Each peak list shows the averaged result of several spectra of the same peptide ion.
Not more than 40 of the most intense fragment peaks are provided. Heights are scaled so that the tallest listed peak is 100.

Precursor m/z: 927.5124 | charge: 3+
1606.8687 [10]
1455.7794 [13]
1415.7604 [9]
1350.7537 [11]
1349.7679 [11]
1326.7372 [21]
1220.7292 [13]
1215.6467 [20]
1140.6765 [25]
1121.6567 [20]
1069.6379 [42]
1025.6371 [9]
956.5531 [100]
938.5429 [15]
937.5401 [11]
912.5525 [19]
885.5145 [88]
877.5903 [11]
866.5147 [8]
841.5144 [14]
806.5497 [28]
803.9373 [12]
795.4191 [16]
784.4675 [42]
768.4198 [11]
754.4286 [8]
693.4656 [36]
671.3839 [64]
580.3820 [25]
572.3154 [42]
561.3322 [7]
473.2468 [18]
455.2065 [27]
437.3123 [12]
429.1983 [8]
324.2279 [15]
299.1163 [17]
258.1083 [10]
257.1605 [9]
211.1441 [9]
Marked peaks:
1326.7372 y25++
257.1605 b3
580.3820 b6
693.4656 b7
806.5497 b8
877.5903 b9
1121.6567 b11
561.3322 b11++
1220.7292 b12
1349.7679 b13
768.4198 b15++
1606.8687 b16
803.9373 b16++
795.4191 b16-NH3++
258.1083 GEA internal
324.2279 PLL internal
429.1983 IAED internal
437.3123 PLLI internal
1350.7537 b13 isotope
Candidates, best first:
* AGKPLLIIAEDVEGEALATLVVNTMRG (probable)
Modifications: none; Calculated mass: 2779.5154 Da; Taxon: Escherichia coli; Residues whose order the peaks leave open: A1-G2, P4-L6, E10-D11, G14-E15, L17-G27

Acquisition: Organism(s): Escherichia coli. Ion dissociation was performed by HCD.